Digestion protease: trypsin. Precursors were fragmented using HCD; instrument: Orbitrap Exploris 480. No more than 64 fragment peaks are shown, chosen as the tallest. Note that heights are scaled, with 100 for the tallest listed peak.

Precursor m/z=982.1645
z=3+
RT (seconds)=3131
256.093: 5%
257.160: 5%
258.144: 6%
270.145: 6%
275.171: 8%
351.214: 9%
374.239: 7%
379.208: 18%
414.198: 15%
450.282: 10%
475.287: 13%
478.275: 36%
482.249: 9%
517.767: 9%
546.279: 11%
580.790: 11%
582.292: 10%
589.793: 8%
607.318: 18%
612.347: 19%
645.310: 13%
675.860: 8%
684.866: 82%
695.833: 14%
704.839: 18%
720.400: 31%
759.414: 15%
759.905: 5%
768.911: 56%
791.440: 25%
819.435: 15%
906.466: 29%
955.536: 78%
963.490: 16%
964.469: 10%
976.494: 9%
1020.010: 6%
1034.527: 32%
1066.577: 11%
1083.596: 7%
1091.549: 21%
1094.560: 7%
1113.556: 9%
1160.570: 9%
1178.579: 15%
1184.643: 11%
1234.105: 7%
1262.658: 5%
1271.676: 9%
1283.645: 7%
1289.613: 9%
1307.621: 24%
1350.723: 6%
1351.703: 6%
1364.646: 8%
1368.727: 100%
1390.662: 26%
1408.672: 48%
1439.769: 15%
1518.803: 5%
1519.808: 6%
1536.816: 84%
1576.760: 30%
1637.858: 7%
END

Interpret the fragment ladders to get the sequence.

In neutral form, the 3+ precursor at m/z 982.1645 has a mass of 2943.472 Da.

y series, C-terminal residue first, counted from water plus a proton (19.018):
y2 275.171: +256.153 = a gap that fits K + Q (order open)
y3 374.239: +99.068 = V
y4 475.287: +101.048 = T
y5 612.347: +137.060 = H
y6 759.414: +147.067 = F
y8 955.536: +196.122 = a gap that fits P + V (order open)
y9 1083.596: +128.060 = Q
y10 1184.643: +101.047 = T
y11 1271.676: +87.033 = S
y12 1368.727: +97.051 = P
y13 1439.769: +71.042 = A
y14 1536.816: +97.047 = P
y15 1637.858: +101.042 = T
From the end of the y ladder to the whole peptide (MH+): 1306.62 = an unread stretch

b ladder, starting at 1.007 for a proton, read from the N-terminus:
b? 379.208: +378.201 = an unread stretch
b? 478.275: +99.067 = V
b? 607.318: +129.043 = E
b? 720.400: +113.082 = L/I
b? 791.440: +71.040 = A
b? 906.466: +115.026 = D
b? 963.490: +57.024 = G
b? 1034.527: +71.037 = A
b? 1091.549: +57.022 = G
b? 1178.579: +87.030 = S
b? 1307.621: +129.042 = E
b? 1408.672: +101.051 = T
b? 1576.760: +168.088 = a gap that fits A + P (order open)

Partial sequence: <gap 378.201>VELADGAGSETPAPSTQ<gap 196.122>FHTV<gap 256.153>. I and L are not distinguished.

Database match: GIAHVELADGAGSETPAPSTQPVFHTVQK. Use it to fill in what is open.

Gap 378.201 -> GIAH (378.202)
Gap 196.122 -> PV (196.121)
Gap 256.153 -> QK (256.154)
The peptide's calculated mass is 2943.473 Da.

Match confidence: high, 99%
What each peak is: y2-H2O at 257.160, y2-NH3 at 258.144, TPA internal at 270.145, y2 at 275.171, a4 at 351.214, y3 at 374.239, b4 at 379.208, PSTQ internal at 414.198, a5 at 450.282, y4 at 475.287, b5 at 478.275, b10 2+ at 482.249, b11 2+ at 517.767, b12 2+ at 546.279, b13-H2O 2+ at 580.790, PAPSTQ internal at 582.292, b13 2+ at 589.793, b6 at 607.318, y5 at 612.347, b14-H2O 2+ at 645.310, y12-H2O 2+ at 675.860, y12 2+ at 684.866, b15-H2O 2+ at 695.833, b15 2+ at 704.839, b7 at 720.400, y6 at 759.414, y14-H2O 2+ at 759.905, y14 2+ at 768.911, b8 at 791.440, y15 2+ at 819.435, b9 at 906.466, y8 at 955.536, b10 at 963.490, prec-NH3 3+ at 976.494, y20 2+ at 1020.010, b11 at 1034.527, y9-NH3 at 1066.577, y9 at 1083.596, b12 at 1091.549, b13-H2O at 1160.570, b13 at 1178.579, y10 at 1184.643, y24 2+ at 1234.105, y11 at 1271.676, y25 2+ at 1283.645, b14-H2O at 1289.613, b14 at 1307.621, y12-H2O at 1350.723, y12-NH3 at 1351.703, y12 at 1368.727, b15-H2O at 1390.662, b15 at 1408.672, y13 at 1439.769, y14-H2O at 1518.803, y14-H2O M+1 at 1519.808, y14 at 1536.816, b17 at 1576.760, y15 at 1637.858